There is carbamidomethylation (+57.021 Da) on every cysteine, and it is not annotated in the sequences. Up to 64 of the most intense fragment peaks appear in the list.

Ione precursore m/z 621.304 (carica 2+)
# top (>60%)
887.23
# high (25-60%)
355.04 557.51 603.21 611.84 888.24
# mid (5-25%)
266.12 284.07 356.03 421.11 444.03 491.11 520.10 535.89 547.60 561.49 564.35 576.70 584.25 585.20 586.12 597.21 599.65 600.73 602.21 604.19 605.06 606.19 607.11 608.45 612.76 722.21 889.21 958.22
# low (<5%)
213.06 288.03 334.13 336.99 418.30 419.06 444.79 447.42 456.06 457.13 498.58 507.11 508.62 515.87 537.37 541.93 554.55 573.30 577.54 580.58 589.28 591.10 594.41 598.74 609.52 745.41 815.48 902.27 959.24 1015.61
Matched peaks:
213.06  b2
266.12  b3-H2O
284.07  b3
336.99  b4-H2O
355.04  b4
356.03  b4 M+1
491.11  b6-H2O
586.12  y6-H2O
611.84  prec-H2O^2
887.23  y9
888.24  y9 M+1
958.22  y10
959.24  y10 M+1
Potential peptides: {"DPAAPGEASLGEK": "90%"}
Explained intensity: 43%
Bond coverage: 3 of 12
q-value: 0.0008
Protein's organism: Ceratopteris richardii
Residues whose order the peaks leave open: D1-P2, P5-K13

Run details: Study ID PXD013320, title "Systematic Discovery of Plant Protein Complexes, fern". The analysed material came from Ceratopteris richardii. Sample conditions: run type: fraction series; material: frond extract; extract: native extract, size exclusion chromatography. Proteolysis: trypsin. The peptides were measured on Orbitrap Fusion. MS2 resolution: low (0.5 m/z tolerance).